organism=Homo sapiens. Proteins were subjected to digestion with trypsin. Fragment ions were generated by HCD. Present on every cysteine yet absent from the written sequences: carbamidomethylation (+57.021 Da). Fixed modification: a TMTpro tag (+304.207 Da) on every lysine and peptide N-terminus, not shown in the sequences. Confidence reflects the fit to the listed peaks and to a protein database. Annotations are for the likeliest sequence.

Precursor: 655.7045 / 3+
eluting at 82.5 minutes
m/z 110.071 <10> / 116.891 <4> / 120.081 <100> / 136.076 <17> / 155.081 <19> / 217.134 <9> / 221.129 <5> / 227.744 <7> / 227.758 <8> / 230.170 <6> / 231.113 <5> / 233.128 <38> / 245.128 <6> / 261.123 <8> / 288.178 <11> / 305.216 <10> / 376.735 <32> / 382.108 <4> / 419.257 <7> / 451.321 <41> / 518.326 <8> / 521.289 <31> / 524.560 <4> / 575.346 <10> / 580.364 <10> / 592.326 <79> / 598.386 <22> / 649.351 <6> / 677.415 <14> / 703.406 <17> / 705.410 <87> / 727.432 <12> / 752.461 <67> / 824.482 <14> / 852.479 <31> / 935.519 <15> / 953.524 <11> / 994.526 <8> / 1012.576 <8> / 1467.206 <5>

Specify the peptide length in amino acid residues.
Peptide length = 12 residues.

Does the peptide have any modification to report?
No, nothing to report.

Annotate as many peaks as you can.
120.081 -> imm. F, 136.076 -> imm. Y, 155.081 -> int(PG), 233.128 -> int(PY-CO), 261.123 -> int(PY), 305.216 -> intact tag, 376.735 -> y4(2+), 451.321 -> y1, 521.289 -> b2, 592.326 -> b3, 598.386 -> y2, 677.415 -> a4, 705.410 -> b4, 752.461 -> y4, 824.482 -> a5, 852.479 -> b5, 935.519 -> b6-H2O, 953.524 -> b6, 1012.576 -> y6

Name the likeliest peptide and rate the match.
TDAIFTPYPGFK
Est. probability: 99%

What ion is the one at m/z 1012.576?
Peak at m/z 1012.576, assigned y6: the last 6 residues (PYPGFK), charge 1+.

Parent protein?
MAP3K12-binding inhibitory protein 1 (MBIP, Q9NS73), residues 197 to 208.